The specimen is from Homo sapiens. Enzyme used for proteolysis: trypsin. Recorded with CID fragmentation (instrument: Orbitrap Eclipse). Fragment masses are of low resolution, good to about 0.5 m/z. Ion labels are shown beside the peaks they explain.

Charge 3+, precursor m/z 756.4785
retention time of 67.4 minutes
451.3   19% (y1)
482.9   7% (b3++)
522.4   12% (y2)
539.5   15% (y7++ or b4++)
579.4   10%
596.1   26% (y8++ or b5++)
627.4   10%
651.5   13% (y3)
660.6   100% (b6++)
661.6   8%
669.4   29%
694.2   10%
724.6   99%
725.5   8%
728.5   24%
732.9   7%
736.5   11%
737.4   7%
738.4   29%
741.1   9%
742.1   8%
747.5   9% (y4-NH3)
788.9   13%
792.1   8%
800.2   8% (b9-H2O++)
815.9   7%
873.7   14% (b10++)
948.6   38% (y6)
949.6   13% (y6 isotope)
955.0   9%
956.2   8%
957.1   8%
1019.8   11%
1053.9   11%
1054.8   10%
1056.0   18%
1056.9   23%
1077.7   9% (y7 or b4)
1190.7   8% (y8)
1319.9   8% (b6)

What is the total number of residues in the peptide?
Length: 12 residues.

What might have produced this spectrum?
{"[+304.2071]-K[+304.2071]NLLLEPSLEAK[+304.2071]": 0.99}

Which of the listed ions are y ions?
y1, y2, y3, y6 and y8.

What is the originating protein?
Vacuolar protein sorting-associated protein 37A (VPS37A, Q8NEZ2), residues 282 to 293.

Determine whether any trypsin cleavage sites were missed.
1, after K1.

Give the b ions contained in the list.
b3, b6 and b10.